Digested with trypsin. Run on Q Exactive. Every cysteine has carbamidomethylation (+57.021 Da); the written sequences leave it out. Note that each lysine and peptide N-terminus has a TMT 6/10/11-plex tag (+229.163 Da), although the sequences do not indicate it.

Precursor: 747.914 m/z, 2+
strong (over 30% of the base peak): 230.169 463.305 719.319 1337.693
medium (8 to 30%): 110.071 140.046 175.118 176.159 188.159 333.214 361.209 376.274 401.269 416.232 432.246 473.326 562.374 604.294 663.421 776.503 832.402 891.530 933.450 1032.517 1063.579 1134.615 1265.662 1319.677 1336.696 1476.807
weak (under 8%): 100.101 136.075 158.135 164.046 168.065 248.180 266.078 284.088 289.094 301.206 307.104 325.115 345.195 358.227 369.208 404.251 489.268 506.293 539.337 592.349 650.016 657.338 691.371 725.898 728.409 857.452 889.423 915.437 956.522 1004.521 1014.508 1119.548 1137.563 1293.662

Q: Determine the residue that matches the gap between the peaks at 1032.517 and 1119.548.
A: Measured gap 87.031 versus residue mass 87.032: a match to serine (S).

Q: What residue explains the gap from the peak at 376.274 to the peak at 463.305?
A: The two peaks differ by 87.031; this matches serine (S), residue mass 87.032.

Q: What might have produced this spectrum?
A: MAGDDLTVSK (99%)

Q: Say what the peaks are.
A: 376.274 [y1]; 463.305 [y2]; 562.374 [y3]; 663.421 [y4]; 776.503 [y5]; 891.530 [y6]; 1063.579 [y8]; 1134.615 [y9]; 361.209 [b1]; 432.246 [b2]; 489.268 [b3]; 604.294 [b4]; 719.319 [b5]; 832.402 [b6]; 933.450 [b7]; 1032.517 [b8]; 1119.548 [b9]; 915.437 [b7-H2O]; 1014.508 [b8-H2O]; 333.214 [a1]; 404.251 [a2]; 1004.521 [a8]; 230.169 [cleaved tag]

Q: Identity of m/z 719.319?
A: The peak at m/z 719.319 comes from b5, that is, the first 5 residues (MAGDD), charge 1+.

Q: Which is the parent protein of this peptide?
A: Uncharacterized protein (NEMVEDRAFT_v1g243369, A7S7F4), residues 191 to 200.